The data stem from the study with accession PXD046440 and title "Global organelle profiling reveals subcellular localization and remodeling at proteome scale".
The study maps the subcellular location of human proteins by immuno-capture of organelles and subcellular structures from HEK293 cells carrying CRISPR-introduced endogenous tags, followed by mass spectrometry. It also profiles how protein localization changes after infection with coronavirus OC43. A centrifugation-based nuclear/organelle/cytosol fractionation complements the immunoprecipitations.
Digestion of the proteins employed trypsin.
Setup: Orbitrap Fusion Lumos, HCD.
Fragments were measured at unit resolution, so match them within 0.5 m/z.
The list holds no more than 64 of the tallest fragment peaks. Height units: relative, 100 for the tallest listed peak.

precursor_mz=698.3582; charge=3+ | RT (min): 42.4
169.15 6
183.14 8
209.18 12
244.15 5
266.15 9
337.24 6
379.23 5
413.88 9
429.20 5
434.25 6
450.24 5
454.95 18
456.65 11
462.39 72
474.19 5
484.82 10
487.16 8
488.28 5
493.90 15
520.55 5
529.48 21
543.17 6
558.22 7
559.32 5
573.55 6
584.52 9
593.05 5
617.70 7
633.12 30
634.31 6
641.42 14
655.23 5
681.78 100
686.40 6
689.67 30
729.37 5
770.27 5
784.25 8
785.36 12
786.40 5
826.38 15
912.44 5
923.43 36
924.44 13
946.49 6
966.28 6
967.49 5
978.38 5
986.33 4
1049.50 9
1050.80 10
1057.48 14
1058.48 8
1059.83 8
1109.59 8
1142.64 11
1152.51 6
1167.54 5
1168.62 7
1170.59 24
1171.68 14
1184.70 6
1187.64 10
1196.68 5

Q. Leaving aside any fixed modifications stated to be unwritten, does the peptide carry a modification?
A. Nope.

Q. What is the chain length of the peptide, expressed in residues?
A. The peptide is 18 residues long.

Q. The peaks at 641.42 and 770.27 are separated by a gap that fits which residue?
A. The residue mass of glutamate (E) is 129.04, which matches the gap of 128.85.

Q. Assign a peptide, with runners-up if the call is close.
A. RHSFLESEALPPWSPPSR
Assignment confidence: very strong
Runners-up: none

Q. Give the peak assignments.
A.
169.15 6 unassigned
183.14 8 unassigned
209.18 12 unassigned
244.15 5 y_2-18
266.15 9 a_2
337.24 6 unassigned
379.23 5 unassigned
413.88 9 y_7(2+)
429.20 5 b_7(2+)
434.25 6 unassigned
450.24 5 unassigned
454.95 18 unassigned
456.65 11 unassigned
462.39 72 y_8(2+)
474.19 5 unassigned
484.82 10 unassigned
487.16 8 unassigned
488.28 5 unassigned
493.90 15 b_8(2+)
520.55 5 unassigned
529.48 21 b_9(2+)
543.17 6 y_5
558.22 7 unassigned
559.32 5 unassigned
573.55 6 unassigned
584.52 9 unassigned
593.05 5 unassigned
617.70 7 unassigned
633.12 30 unassigned
634.31 6 unassigned
641.42 14 b_5
655.23 5 unassigned
681.78 100 unassigned
686.40 6 unassigned
689.67 30 unassigned
729.37 5 y_6
770.27 5 b_6
784.25 8 unassigned
785.36 12 unassigned
786.40 5 unassigned
826.38 15 y_7
912.44 5 unassigned
923.43 36 y_8
924.44 13 y_8 M+1
946.49 6 unassigned
966.28 6 unassigned
967.49 5 unassigned
978.38 5 unassigned
986.33 4 b_8
1049.50 9 unassigned
1050.80 10 unassigned
1057.48 14 b_9
1058.48 8 b_9 M+1
1059.83 8 unassigned
1109.59 8 unassigned
1142.64 11 unassigned
1152.51 6 unassigned
1167.54 5 unassigned
1168.62 7 unassigned
1170.59 24 b_10
1171.68 14 b_10 M+1
1184.70 6 unassigned
1187.64 10 unassigned
1196.68 5 unassigned

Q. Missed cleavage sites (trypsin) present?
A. 1, after R1.